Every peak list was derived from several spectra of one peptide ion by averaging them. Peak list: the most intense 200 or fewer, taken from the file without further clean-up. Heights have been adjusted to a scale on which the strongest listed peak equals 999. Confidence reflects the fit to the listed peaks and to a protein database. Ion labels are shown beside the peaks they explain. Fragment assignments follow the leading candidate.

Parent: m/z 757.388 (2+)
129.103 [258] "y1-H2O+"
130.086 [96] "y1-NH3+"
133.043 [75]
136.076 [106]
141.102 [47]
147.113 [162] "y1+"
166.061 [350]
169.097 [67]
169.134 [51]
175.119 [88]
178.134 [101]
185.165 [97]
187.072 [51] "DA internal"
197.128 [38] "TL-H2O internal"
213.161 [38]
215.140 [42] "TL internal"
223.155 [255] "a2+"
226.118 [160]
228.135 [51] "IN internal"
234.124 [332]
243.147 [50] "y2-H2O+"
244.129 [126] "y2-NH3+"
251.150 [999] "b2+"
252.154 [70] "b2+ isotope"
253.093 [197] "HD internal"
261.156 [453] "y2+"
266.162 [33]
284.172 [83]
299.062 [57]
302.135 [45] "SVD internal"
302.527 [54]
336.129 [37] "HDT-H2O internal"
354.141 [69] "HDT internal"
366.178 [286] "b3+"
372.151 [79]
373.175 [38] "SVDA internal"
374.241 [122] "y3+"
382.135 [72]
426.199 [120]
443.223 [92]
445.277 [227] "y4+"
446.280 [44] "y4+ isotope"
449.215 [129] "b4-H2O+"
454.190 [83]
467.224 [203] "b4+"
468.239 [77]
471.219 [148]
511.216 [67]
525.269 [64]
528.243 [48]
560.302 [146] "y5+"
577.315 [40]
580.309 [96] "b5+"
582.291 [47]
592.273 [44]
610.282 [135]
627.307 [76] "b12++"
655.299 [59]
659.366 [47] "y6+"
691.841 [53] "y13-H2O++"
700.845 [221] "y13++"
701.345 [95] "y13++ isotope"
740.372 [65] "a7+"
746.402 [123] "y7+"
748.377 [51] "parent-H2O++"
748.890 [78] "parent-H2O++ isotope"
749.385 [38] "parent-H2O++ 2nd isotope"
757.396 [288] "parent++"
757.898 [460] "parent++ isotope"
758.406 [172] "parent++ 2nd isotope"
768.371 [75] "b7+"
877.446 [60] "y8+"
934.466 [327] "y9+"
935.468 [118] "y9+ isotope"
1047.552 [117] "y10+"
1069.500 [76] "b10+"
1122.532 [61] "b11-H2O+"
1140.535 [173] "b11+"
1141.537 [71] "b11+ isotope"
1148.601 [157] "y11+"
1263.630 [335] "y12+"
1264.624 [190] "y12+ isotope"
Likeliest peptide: LHDTLGMSVDAINK
Certainty: 0.99
Modified residues: none; Chemical formula: C64H108N18O22S; Matched intensity: 73%; Organism: Escherichia coli

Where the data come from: Sample source (organism): Escherichia coli. The spectra were recorded with HCD fragmentation.